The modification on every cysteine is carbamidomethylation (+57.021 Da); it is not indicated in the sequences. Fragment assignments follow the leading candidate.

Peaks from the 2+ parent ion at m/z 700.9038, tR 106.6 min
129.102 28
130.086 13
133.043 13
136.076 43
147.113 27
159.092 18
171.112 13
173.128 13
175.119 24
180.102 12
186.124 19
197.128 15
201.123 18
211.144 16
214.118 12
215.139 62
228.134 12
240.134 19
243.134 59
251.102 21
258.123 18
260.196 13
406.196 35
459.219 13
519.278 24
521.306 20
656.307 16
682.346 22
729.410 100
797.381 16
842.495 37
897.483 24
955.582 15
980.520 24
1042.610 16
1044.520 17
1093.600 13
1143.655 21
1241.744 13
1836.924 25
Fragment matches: 147.113 is y1 +K, 406.196 is y4 +SGD, 519.278 is y5 +L, 729.410 is y7 +PL, 842.495 is y8 +L, 955.582 is y9 +L, 1042.610 is y10 +S, 1143.655 is y11 +T, 129.102 is y1-H2O, 130.086 is y1-NH3, 240.134 is b3-H2O
Likeliest peptide: GSLTSLLPLLSGDK (99%)
PTMs: none
Molecular formula: C62H109N15O21
Theoretical neutral mass: 1399.7922 Da
Precursor mass error: +0.6 ppm
Bond coverage: 8 of 13
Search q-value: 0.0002

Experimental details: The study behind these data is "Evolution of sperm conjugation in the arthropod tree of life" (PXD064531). Experimental condition: organism: Cuerna striata; material: spermatostyles (pooled from several males); extract: SDS-PAGE gel slice, in-gel tryptic digest; fraction: gel slice 2. enzyme=trypsin. The spectra were recorded on Orbitrap Fusion Lumos.